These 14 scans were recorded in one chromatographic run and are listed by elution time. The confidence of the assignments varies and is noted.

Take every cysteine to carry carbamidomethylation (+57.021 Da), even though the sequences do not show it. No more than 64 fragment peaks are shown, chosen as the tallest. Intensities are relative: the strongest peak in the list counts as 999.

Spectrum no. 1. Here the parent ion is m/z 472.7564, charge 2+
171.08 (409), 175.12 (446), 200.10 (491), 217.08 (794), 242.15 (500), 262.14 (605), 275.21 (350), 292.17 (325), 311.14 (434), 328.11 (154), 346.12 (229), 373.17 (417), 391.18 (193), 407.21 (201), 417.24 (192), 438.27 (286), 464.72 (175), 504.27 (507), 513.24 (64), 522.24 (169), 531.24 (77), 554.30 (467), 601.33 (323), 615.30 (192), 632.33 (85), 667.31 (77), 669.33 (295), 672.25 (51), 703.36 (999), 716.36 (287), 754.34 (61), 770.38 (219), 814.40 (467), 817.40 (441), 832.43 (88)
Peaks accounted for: 242.15 [b2], 262.14 [y2], 373.17 [y3-H2O], 391.18 [y3], 407.21 [y7-H2O 2+], 504.27 [y4], 615.30 [y5-NH3], 632.33 [y5], 703.36 [y6], 814.40 [y7-NH3]
Best hit: LQAQLEDK
P(correct): 95%
Runners-up: none
Elemental formula: C40H69N11O15 | Bond coverage: 5 of 7 | Source protein: Leucine-rich repeat-containing protein DDB_G0290503 isoform X1 (LOC106569441, A0ABM3CUI0) | Order taken from the database: L1-Q2, D7-K8

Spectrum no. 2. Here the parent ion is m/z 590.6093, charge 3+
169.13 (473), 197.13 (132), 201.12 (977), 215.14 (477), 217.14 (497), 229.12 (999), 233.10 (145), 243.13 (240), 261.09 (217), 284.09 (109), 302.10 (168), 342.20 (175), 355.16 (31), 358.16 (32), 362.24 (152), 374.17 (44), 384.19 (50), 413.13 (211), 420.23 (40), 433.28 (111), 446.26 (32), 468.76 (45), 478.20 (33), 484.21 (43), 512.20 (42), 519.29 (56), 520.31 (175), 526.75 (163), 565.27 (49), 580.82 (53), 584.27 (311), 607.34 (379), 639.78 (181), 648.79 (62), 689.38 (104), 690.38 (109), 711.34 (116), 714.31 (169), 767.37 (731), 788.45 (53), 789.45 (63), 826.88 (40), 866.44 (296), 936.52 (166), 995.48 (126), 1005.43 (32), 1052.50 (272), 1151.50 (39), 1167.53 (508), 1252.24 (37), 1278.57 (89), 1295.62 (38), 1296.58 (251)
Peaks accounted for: 526.75 [y9 2+], 584.27 [y10 2+], 639.78 [y11-H2O 2+], 648.79 [y11 2+], 995.48 [y8], 1052.50 [y9], 1151.50 [b11], 1167.53 [y10], 1278.57 [y11-H2O], 1296.58 [y11]
Best hit: MAALSEDGRYGLNCGR
P(correct): 35%
Runners-up: something else (prob. 65%)

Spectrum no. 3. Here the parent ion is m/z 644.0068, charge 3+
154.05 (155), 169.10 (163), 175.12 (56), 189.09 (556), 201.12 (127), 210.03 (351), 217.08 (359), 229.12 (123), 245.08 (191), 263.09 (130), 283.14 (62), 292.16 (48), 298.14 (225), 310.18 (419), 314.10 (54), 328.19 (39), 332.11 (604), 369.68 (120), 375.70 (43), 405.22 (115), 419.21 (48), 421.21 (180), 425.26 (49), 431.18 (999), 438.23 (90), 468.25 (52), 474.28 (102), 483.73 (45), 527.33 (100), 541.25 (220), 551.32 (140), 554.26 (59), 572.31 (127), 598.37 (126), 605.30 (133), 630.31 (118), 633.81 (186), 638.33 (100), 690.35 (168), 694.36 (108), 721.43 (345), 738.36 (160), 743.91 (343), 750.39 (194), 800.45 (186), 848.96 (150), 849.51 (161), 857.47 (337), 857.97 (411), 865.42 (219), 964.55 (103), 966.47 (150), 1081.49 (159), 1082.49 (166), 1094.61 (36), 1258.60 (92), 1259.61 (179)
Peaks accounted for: 189.09 [a2], 201.12 [int. DL-CO], 217.08 [b2], 229.12 [int. DL], 245.08 [int. ED], 292.16 [y2-H2O], 310.18 [y2], 314.10 [b3-H2O], 332.11 [b3], 369.68 [b6 2+], 419.21 [b7 2+], 421.21 [y3-NH3], 425.26 [y7 2+], 438.23 [y3], 483.73 [b8 2+], 541.25 [b9 2+], 551.32 [y4], 605.30 [b10 2+], 633.81 [b11 2+], 638.33 [precursor-NH3 3+], 690.35 [b12 2+], 721.43 [y6], 738.36 [b6], 848.96 [y14-NH3 2+], 849.51 [y7], 857.47 [y14 2+], 857.97 [y14 2+ M+1], 964.55 [y8], 966.47 [b8], 1081.49 [b9], 1082.49 [b9 M+1]
Best hit: SEDLHRVEDKGLLQYK
P(correct): 99%
Runners-up: none
Elemental formula: C84H136N24O28 | Bond coverage: 11 of 15 | Order taken from the database: S1-E2, L4-R6, Y15-K16

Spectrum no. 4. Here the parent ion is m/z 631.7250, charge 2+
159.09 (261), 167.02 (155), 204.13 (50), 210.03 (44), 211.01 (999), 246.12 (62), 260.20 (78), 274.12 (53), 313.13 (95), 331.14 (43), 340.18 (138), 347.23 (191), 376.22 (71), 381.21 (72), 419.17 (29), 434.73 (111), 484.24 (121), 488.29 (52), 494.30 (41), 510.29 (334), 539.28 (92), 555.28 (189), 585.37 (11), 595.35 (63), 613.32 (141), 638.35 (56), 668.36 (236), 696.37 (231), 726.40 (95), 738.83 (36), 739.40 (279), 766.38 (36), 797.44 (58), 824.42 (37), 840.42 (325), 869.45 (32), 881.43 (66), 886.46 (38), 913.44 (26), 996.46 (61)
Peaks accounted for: no ion series assigned
Best hit: no confident match

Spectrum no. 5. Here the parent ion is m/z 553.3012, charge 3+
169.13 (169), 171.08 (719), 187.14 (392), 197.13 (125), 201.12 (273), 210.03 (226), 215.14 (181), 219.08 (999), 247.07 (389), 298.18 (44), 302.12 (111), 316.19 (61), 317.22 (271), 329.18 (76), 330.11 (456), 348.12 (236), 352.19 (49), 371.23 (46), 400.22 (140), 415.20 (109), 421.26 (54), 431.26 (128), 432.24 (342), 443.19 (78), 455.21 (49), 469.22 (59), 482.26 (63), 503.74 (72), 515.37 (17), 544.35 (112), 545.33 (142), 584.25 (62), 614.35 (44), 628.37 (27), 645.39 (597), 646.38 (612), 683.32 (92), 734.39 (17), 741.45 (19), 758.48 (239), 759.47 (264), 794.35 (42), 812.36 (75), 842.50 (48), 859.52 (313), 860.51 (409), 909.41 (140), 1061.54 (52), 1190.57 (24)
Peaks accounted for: no ion series assigned
Best hit: not identified

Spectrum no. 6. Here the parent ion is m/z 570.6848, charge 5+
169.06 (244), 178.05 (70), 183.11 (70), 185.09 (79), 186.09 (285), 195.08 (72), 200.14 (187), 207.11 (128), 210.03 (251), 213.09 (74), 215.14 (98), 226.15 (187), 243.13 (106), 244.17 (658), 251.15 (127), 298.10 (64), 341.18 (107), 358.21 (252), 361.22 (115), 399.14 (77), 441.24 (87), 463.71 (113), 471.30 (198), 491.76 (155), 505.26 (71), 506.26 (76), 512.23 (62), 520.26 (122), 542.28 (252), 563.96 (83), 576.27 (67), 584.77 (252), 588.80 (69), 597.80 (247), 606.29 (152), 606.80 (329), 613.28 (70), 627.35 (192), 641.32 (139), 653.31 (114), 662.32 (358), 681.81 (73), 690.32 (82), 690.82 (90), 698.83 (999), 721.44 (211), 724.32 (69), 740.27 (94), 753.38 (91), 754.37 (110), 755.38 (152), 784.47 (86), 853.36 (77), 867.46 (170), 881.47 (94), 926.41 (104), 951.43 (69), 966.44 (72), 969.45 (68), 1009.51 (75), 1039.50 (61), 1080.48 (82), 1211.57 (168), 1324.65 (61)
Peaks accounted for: 169.06 [b2-NH3], 186.09 [b2], 215.14 [int. LE-CO], 226.15 [y2-H2O], 243.13 [int. LE], 244.17 [y2], 251.15 [int. LH], 298.10 [int. CH], 341.18 [y3-NH3], 358.21 [y3], 361.22 [y6 2+], 399.14 [int. TCH], 441.24 [y7 2+], 463.71 [b8 2+], 471.30 [y4], 491.76 [y8 2+], 520.26 [b9 2+], 542.28 [y9 2+], 576.27 [b10-NH3 2+], 584.77 [b10 2+], 597.80 [y10-H2O 2+], 606.80 [y10 2+], 641.32 [b11 2+], 662.32 [y11-NH3 2+], 690.32 [b12-NH3 2+], 690.82 [b12-NH3 2+ M+1], 698.83 [b12 2+], 721.44 [y6], 755.38 [b13 2+], 881.47 [y7], 926.41 [b8], 1039.50 [b9]
Best hit: GQSDCKLHLELDLQETTCHIINPK
P(correct): 99%
Runners-up: none
Elemental formula: C120H197N35O41S2 | Bond coverage: 15 of 23 | Source protein: Alpha-2-HS-glycoprotein 1 (ahsg1, A0A1S3KKE9) | Order taken from the database: G1-Q2, S3-H8, H19-I20, P23-K24

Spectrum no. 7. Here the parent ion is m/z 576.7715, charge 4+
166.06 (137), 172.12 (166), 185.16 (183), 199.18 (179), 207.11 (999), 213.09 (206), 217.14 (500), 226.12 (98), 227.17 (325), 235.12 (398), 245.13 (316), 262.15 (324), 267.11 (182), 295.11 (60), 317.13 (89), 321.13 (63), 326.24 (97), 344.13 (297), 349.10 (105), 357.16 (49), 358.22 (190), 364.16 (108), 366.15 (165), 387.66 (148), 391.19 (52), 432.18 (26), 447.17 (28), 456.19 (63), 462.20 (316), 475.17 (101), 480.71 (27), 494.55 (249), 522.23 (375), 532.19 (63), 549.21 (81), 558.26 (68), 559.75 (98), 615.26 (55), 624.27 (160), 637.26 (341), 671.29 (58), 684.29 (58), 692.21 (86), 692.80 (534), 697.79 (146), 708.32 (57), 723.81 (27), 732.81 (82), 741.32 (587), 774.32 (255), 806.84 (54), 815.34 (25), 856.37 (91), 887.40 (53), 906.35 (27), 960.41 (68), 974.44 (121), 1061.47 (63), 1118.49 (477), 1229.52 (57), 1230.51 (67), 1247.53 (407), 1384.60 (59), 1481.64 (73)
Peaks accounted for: 199.18 [int. LL-CO], 207.11 [a2], 217.14 [int. ML-CO], 227.17 [int. LL], 235.12 [int. PH], 245.13 [int. ML], 262.15 [y2], 267.11 [int. HE], 295.11 [int. YM], 326.24 [int. LLV], 358.22 [int. MLL], 364.16 [int. PHE], 366.15 [b3], 387.66 [y6 2+], 391.19 [y3], 462.20 [y12 3+], 494.55 [y13 3+], 522.23 [y4], 559.75 [y10 2+], 615.26 [y11-H2O 2+], 624.27 [y11 2+], 637.26 [y5], 684.29 [y12-NH3 2+], 692.80 [y12 2+], 732.81 [y13-NH3 2+], 741.32 [y13 2+], 774.32 [y6], 806.84 [y14 2+], 856.37 [y15 2+], 887.40 [y7], 974.44 [y8], 1061.47 [y9], 1118.49 [y10], 1229.52 [y11-H2O], 1230.51 [y11-NH3], 1247.53 [y11], 1384.60 [y12], 1481.64 [y13]
Best hit: AYMLLVMPHEGSSLHDMESR with an M+1 precursor
P(correct): 90%
Runners-up: none
Elemental formula: C98H155N27O31S3 | Bond coverage: 15 of 19 | Order taken from the database: A1-M3, S19-R20

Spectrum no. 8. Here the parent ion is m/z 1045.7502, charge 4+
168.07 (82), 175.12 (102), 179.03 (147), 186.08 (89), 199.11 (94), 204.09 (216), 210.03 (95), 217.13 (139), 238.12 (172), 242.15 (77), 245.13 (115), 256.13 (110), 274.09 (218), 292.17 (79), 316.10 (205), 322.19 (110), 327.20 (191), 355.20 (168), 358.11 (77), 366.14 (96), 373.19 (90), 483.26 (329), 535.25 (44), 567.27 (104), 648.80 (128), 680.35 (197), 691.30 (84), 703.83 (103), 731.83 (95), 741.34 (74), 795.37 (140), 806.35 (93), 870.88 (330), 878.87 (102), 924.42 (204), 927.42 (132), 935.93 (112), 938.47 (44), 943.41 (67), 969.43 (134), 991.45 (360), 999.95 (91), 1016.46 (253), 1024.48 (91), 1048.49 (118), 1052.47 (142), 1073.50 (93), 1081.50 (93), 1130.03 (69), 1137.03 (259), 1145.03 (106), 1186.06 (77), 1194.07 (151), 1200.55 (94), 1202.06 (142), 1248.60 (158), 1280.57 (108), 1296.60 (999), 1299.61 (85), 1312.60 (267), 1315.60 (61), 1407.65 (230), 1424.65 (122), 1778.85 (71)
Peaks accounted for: 175.12 [y1], 238.12 [int. PTG-H2O], 256.13 [int. PTG], 292.17 [b2], 322.19 [y2], 355.20 [int. PTGV], 373.19 [int. QPF], 483.26 [int. PTGVQ], 535.25 [int. PPPNE], 567.27 [y4], 648.80 [y10 2+], 680.35 [y5], 703.83 [y11-H2O 2+], 795.37 [y6], 924.42 [y7], 1052.47 [y8], 1145.03 [b20 2+], 1296.60 [y10], 1407.65 [y11-NH3], 1424.65 [y11], 1778.85 [y15]
Best hit: YKPPPNEAFTDSSHTVM(ox)EIQLPTGVQPFQEDLNMFR
P(correct): 90%
Runners-up: none
Elemental formula: C186H279N47O59S2 | Bond coverage: 12 of 35 | Source protein: Complement C5 isoform X1 (c5, A0A1S3PRG9) | Order taken from the database: Y1-K2, P3-Q20, P22-V25, P27-F28, N33-M34

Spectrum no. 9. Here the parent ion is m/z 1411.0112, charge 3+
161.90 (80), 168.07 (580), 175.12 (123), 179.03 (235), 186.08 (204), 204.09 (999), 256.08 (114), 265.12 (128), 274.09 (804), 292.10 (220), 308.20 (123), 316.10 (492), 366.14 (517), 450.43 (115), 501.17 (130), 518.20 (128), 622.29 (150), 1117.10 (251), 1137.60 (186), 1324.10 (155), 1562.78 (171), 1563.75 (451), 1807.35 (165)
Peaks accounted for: no ion series assigned
Best hit: no confident match

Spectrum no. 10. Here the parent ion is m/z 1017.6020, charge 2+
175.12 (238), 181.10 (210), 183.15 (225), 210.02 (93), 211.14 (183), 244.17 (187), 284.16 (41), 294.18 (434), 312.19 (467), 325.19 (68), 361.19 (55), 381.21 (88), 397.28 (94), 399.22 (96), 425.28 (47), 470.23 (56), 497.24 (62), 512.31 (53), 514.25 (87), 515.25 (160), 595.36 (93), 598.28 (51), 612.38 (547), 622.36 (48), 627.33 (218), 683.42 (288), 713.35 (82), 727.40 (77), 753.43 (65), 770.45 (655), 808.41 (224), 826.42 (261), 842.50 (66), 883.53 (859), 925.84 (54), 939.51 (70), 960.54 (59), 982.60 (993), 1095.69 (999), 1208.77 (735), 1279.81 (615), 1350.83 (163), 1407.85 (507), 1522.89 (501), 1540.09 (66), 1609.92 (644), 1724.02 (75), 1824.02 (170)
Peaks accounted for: no ion series assigned
Best hit: no confident match

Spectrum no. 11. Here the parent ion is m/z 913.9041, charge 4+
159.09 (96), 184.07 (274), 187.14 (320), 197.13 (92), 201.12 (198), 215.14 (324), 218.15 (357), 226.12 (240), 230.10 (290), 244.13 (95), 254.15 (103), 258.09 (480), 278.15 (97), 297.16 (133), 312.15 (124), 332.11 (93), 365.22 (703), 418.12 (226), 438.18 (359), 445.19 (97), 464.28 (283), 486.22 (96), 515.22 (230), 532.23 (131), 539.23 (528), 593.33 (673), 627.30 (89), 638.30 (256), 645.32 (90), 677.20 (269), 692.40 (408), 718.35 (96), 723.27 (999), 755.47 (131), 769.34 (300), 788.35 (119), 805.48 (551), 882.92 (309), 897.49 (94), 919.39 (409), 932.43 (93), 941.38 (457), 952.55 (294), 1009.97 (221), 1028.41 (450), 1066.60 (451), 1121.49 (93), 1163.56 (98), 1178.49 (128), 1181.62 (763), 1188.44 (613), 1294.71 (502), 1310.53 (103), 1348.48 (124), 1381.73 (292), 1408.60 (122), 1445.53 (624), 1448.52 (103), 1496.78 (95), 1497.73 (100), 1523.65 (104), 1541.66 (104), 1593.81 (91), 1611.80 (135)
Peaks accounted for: 278.15 [y2], 297.16 [int. PQA], 418.12 [int. PCC], 438.18 [y3], 515.22 [b5], 539.23 [y4], 638.30 [y5], 677.20 [int. PCCSGD], 723.27 [y12 2+], 769.34 [y6], 919.39 [b8], 941.38 [y8], 1028.41 [y9], 1188.44 [y10], 1348.48 [y11], 1445.53 [y12]
Best hit: MPQASFQEMGGM(ox)VDKIVATVAPCCSGDMVTCMK
P(correct): 60%
Runners-up: MPQASFQEM(ox)GGMVDKIVATVAPCCSGDMVTCMK (prob. 25%)
Source protein: Albumin 1 (alb1, P21848)

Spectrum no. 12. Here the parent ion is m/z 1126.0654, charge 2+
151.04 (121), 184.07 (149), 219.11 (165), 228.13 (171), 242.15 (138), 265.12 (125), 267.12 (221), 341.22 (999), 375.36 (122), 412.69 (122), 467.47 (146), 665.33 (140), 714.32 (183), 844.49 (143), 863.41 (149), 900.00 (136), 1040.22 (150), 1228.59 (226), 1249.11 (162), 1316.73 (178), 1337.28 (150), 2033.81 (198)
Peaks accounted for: no ion series assigned
Best hit: no confident match

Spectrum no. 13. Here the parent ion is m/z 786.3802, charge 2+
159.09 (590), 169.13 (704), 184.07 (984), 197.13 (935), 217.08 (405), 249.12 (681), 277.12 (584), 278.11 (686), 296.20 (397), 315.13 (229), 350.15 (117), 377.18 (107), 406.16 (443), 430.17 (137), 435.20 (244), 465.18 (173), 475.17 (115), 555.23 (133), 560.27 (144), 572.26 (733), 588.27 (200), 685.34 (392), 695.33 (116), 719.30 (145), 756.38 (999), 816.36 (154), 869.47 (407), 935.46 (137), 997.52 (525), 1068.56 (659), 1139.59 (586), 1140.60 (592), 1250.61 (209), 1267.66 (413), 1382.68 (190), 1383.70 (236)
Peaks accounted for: no ion series assigned
Best hit: not identified

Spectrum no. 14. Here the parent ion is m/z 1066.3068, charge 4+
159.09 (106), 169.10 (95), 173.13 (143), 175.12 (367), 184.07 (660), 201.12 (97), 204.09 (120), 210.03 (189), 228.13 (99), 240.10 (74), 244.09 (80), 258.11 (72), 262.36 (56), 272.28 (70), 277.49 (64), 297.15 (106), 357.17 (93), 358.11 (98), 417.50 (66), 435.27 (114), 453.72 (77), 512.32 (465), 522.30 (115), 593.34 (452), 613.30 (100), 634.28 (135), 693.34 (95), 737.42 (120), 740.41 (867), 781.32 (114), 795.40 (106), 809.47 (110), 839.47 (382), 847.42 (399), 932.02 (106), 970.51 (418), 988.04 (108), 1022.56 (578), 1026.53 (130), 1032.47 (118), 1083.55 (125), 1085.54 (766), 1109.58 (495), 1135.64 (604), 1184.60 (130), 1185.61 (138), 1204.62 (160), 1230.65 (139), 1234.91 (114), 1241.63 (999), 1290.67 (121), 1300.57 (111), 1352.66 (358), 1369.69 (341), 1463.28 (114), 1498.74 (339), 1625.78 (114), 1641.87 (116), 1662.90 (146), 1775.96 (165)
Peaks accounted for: no ion series assigned
Best hit: unassigned

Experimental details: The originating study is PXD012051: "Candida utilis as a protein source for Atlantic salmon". The specimen is from Salmo salar. Plasma diluted to 40 µg protein, in-solution trypsin digestion, ZipTip C18 cleanup; nanoLC on 50 cm Acclaim PepMap C18 coupled to Q Exactive, DDA top-10 HCD, label-free MS1 quantification with MaxQuant. Conditions of this sample: material: blood plasma. Digested with trypsin. Spectra from Q Exactive.